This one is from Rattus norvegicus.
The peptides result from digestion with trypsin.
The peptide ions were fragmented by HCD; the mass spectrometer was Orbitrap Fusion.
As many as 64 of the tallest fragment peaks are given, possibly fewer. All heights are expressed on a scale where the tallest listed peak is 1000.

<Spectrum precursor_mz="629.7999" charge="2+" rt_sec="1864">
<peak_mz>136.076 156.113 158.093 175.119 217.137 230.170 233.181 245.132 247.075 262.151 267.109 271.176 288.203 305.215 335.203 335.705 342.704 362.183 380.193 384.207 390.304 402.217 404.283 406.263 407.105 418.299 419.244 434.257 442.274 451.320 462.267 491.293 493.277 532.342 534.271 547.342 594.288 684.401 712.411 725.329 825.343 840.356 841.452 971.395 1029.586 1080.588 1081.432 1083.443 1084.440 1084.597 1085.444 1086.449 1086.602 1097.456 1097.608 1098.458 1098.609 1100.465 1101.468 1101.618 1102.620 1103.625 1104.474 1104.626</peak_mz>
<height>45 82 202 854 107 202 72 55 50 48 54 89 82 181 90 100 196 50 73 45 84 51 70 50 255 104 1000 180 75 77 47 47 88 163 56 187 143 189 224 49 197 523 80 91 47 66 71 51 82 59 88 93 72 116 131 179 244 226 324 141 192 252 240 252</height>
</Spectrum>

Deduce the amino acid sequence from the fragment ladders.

Given a precursor m/z of 629.7999 and a charge of 2+, the neutral mass equals 1257.585 Da.

y series, reading in from the C-terminus, initial value water plus a proton (19.018):
y1 175.119: +156.101 = R
y2 288.203: +113.084 = L/I
y3 419.244: +131.041 = M
y4 534.271: +115.027 = D
y6 825.343: +291.072 = maybe C(+57.02) + M; order not shown
Delta mass, final y ion to intact peptide (MH+): 433.25 = E with the terminal +304.21

b series | from N-terminus | start H+ (1.007):
b1 434.257: +433.250 = E with the terminal +304.21
b2 594.288: +160.031 = C(+57.02)
b3 725.329: +131.041 = M
b4 840.356: +115.027 = D
b5 971.395: +131.039 = M
Last b -> MH+ - H2O (whole peptide): 269.19 = maybe L/I + R; order not shown

This spectrum was matched to (tmtpro)-EC(cam)MDMLR, which has a computed mass of 1257.584 Da. These steps cannot tell L from I.

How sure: 0.99
Peak identities:
* 419.244 = y3
* 175.119 = y1
* 840.356 = b4
* 407.105 = int(C(cam)MD)
* 158.093 = y1-NH3
* 825.343 = y6
* 305.215 = cleaved tag
* 434.257 = b1
* 594.288 = b2
* 971.395 = b5
* 271.176 = y2-NH3
* 288.203 = y2
* 534.271 = y4
* 402.217 = y3-NH3
* 406.263 = a1
* 725.329 = b3